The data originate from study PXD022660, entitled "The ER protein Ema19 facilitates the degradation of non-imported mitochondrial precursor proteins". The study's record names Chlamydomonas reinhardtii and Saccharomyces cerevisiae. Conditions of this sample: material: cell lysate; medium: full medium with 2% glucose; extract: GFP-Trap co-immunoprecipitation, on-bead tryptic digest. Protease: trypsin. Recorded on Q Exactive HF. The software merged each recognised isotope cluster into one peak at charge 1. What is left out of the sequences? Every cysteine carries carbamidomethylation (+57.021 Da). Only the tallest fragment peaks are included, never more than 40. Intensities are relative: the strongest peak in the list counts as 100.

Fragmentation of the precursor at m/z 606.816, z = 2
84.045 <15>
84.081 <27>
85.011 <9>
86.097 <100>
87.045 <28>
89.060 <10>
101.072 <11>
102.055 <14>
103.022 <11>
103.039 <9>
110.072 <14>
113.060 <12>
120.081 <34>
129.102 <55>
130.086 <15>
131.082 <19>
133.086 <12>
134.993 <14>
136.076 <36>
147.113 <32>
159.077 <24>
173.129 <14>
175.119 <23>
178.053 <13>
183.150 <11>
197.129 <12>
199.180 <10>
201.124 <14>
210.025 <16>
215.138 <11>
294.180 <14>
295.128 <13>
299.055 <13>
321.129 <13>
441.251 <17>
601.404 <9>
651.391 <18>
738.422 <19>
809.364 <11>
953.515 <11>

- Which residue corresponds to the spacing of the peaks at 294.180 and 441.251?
  Peak-to-peak difference 147.071; matches phenylalanine (F), residue mass 147.068.

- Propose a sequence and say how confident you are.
  SATSQSPIFFK (99%)

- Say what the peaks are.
  Imm-Q-NH3 84.05, Imm-K-NH3 84.08, Imm-L/I 86.10, Imm-Q 101.07, Imm-F 120.08, y(1)-H2O 129.10, y(1)-NH3 130.09, a(2) 131.08, y(1) 147.11, b(2) 159.08, y(2) 294.18, y(3) 441.25, y(5) 651.39, y(6) 738.42, y(8) 953.52

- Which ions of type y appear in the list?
  y1, y2, y3, y5, y6 and y8.